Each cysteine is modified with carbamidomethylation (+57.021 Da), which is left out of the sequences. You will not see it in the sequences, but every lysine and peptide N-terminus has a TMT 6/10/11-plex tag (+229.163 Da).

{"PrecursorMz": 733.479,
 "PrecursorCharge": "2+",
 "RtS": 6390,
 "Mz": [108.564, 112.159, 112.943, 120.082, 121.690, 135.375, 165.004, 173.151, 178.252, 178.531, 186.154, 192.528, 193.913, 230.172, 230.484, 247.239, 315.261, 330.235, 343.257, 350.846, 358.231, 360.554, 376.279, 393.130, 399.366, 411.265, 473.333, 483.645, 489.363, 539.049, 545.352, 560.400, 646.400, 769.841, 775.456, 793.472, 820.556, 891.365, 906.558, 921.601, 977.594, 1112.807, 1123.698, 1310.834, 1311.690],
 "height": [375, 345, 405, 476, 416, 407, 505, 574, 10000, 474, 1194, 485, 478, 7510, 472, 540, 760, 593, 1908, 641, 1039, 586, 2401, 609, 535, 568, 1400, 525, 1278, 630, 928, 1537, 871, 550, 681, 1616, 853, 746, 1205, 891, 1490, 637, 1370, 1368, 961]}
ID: ITTTFIALK
Conf.: near certain
Chemical formula: C64[13C]8H122N12[15N]2O17
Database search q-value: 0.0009
Source protein: Peptide-binding protein (Dhaf_0254, B8G0Q3)
Taxon: Desulfitobacterium hafniense
Precursor neutral mass: 1464.943 Da
Specificity: one end was not made by the enzyme
Order not fixed by the main ion series: none
Peak assignments: Imm-F = 120.08, cleaved tag = 230.17, a1 = 315.26, b1 = 343.26, y1 = 376.28, y2 = 489.36, b3 = 545.35, y3 = 560.40, b4 = 646.40, b5-H2O = 775.46, b5 = 793.47, y5 = 820.56, b6 = 906.56, y6 = 921.60, b7 = 977.59, y8 = 1123.70

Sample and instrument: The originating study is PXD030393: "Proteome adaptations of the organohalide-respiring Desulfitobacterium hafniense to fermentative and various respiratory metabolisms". Sample origin: Desulfitobacterium hafniense DCB-2. Experimental condition: strain: DCB-2; material: cells; extract: OFF-Gel peptide fraction; fraction: 12. Protein cleavage by trypsin. Fragment spectra were generated by HCD and measured on Orbitrap Fusion Lumos.